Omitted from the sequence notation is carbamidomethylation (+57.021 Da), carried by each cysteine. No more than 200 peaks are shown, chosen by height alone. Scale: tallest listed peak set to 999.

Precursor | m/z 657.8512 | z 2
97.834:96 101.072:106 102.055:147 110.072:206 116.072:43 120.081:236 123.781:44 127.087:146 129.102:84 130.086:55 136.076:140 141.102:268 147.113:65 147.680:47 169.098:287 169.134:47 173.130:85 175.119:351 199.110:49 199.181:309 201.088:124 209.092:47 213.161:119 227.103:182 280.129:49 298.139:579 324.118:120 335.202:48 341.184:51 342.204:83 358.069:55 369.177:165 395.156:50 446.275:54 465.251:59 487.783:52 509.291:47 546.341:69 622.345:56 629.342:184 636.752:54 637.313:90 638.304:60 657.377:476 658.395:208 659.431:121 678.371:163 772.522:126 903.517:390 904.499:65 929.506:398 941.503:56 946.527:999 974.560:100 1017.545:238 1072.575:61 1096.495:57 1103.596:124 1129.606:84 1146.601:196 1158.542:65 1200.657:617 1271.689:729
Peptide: APEAPK(carb)FGWLR (0.85)
Mods: carbamylation on K6 | Molecular formula: C62H91N17O15 | Calculated mass: 1313.6881 Da | Matched intensity: 45% | Backbone bonds with an ion: 6 of 10 | Observed mass: 1313.688 Da | Stretches of unproven order: P5-K6, F7-L10
Peak annotations:
102.055: E immonium
120.081: F immonium
141.102: a2+
169.098: b2+
175.119: y1+
199.110: int PE-CO
201.088: int EA
209.092: int PE-H2O
227.103: int PE
280.129: b3-H2O+
298.139: b3+
341.184: a4+
369.177: b4+
465.251: y7-NH3++
509.291: y8++
622.345: y10++
678.371: y5+
929.506: y7-NH3+
946.527: y7+
1017.545: y8+
1146.601: y9+

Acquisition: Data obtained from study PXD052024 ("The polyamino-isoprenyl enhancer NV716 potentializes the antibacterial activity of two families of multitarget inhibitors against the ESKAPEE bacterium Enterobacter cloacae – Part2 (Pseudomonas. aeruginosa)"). Sample organism: Pseudomonas aeruginosa BWHPSA046. The sample: strain: PAO1; material: total cell lysate; extract: streptavidin enrichment of desthiobiotin-clicked proteins. The proteins had been digested by trypsin. Run on Q Exactive Plus. Fragments with a clear isotope pattern were recalculated as singly charged ions.